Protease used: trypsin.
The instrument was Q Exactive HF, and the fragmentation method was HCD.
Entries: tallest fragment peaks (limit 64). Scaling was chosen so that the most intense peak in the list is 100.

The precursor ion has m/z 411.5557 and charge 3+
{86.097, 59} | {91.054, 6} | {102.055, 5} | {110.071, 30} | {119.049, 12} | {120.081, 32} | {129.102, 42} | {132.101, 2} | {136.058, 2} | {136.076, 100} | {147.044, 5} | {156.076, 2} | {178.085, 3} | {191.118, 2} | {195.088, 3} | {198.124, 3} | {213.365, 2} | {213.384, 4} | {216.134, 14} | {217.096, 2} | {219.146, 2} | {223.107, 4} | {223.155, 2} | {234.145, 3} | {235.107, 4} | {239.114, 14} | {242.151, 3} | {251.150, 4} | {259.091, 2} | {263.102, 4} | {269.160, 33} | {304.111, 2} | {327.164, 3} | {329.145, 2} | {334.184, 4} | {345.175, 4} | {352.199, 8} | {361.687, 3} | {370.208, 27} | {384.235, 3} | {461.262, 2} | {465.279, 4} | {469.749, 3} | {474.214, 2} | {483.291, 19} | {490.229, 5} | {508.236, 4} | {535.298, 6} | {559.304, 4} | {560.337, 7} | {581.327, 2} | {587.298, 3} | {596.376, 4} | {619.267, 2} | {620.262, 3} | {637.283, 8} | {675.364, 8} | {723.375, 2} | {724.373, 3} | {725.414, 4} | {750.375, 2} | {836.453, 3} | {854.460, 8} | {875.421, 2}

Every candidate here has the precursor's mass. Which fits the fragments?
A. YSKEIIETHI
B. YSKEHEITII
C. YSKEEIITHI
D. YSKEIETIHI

Choice C, YSKEEIITHI. Ion matches (b and y): 7 for A, 5 for B, 12 for C and 9 for D.

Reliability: 0.99
Peak identities:
- imm Y, 136.076
- imm L/I, 86.097
- y2, 269.160
- imm H, 110.071
- y3, 370.208
- y4, 483.291
- internal SK, 216.134
- internal TH, 239.114
- b5, 637.283
- y7, 854.460
- y3-H2O, 352.199
- y9++, 535.298
- imm E, 102.055
- b4-H2O, 490.229
- internal SKE, 345.175
- y4-H2O, 465.279
- y6, 725.414
- y5, 596.376
- a2, 223.107
- b4, 508.236
- y2-H2O, 251.150
- y7-H2O, 836.453
- y4++, 242.151
- internal SK-H2O, 198.124
- b5-NH3, 620.262
- internal SKE-H2O, 327.164
- b6, 750.375
- y1, 132.101
- internal EE, 259.091
- b5-H2O, 619.267